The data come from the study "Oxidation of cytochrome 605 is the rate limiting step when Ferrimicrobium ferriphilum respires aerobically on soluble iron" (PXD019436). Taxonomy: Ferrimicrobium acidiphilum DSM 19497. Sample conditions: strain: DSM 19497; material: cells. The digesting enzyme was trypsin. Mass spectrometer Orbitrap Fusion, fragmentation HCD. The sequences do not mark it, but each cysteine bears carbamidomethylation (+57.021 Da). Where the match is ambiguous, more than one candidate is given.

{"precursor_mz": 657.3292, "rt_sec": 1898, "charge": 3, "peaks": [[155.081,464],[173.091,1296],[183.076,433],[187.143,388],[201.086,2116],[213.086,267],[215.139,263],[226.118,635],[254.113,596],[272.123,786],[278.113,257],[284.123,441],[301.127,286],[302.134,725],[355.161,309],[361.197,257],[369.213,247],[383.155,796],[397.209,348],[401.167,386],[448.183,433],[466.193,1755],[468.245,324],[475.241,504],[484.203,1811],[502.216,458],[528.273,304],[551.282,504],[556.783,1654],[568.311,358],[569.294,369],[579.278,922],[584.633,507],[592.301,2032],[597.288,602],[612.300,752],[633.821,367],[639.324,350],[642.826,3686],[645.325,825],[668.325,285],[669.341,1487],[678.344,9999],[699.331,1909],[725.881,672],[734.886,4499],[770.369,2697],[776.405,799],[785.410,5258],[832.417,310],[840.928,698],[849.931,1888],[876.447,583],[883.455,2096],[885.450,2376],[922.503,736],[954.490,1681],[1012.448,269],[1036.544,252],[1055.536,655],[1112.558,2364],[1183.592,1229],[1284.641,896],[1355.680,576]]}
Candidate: EAAETIATAGTALASHNWR
Assignment confidence: confident
Next best: -
Formula: C84H132N26O29 | Precursor error: +0.2 ppm | Intensity explained: 86% | Cleavages seen: 16 of 18 | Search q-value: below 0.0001 | From protein: Dimethyl sulfoxide reductase DmsA (dmsA, A0A0D8FXE4) | Residues: 354-372 | Species: Ferrimicrobium acidiphilum | Observed mass: 1968.966 Da | Order not fixed by the main ion series: E1-A2, W18-R19
Assignments:
173.091,a(2)
183.076,b(2)-H2O
187.143,internal TI-CO
201.086,b(2)
215.139,internal TI
254.113,b(3)-H2O
272.123,b(3)
284.123,internal AET-H2O
301.127,internal NW
302.134,internal AET
361.197,y(2)
383.155,b(4)-H2O
401.167,b(4)
475.241,y(3)
484.203,b(5)-H2O
502.216,b(5)
528.273,y(9)²⁺
556.783,y(10)²⁺
592.301,y(11)²⁺
597.288,b(6)-H2O
612.300,y(4)
633.821,y(12)-H2O²⁺
642.826,y(12)²⁺
668.325,b(7)-H2O
669.341,y(13)-H2O²⁺
678.344,y(13)²⁺
699.331,y(5)
725.881,y(14)-H2O²⁺
734.886,y(14)²⁺
770.369,y(6)
776.405,y(15)-H2O²⁺
785.410,y(15)²⁺
840.928,y(16)-H2O²⁺
849.931,y(16)²⁺
876.447,y(17)-H2O²⁺
883.455,y(7)
885.450,y(17)²⁺
954.490,y(8)
1055.536,y(9)
1112.558,y(10)
1183.592,y(11)
1284.641,y(12)
1355.680,y(13)